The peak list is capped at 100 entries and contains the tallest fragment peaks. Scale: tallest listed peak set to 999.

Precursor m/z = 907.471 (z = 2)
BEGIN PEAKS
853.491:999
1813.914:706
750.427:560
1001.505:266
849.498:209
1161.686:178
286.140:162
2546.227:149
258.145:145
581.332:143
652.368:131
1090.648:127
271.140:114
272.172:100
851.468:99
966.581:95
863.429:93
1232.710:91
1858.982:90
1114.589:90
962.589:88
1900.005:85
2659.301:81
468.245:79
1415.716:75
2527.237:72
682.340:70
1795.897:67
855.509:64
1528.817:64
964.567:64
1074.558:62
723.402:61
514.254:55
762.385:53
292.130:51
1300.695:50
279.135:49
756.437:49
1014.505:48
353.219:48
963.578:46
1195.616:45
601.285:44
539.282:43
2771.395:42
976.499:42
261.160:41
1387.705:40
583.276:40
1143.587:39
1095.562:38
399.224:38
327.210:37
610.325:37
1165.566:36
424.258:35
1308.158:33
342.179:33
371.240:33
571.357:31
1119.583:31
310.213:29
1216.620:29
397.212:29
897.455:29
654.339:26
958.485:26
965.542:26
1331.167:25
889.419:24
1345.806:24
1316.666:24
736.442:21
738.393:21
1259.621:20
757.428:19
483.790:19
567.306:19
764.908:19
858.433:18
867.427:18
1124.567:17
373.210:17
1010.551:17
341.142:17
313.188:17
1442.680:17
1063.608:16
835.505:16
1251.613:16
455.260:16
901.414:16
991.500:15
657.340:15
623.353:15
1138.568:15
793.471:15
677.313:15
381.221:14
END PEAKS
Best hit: [+57.0215]-DLLDSVLPHLYNETK
Probability: 0.25
Other possibilities: D[+57.0215]LLDSVLPHLYNETK (0.10); none of these (0.65)
Localization is not certain.
Fragment assignments for the first candidate: a2 258.145, b2 286.140, b3 399.224, b4 514.254, b5-H2O 583.276, b5 601.285, b6-H2O 682.340, y13 2+ 764.908, y8 1001.505, y9 1114.589, y11 1300.695, y12 1415.716, y13 1528.817

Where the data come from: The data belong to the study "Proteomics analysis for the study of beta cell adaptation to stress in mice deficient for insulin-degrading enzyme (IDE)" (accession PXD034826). In terms of species, the sample is from Mus musculus. Experimental condition: strain: NOD; material: pancreatic islets. The protease used was trypsin. Instrument used: timsTOF. The software merged each recognised isotope cluster into one peak at charge 1.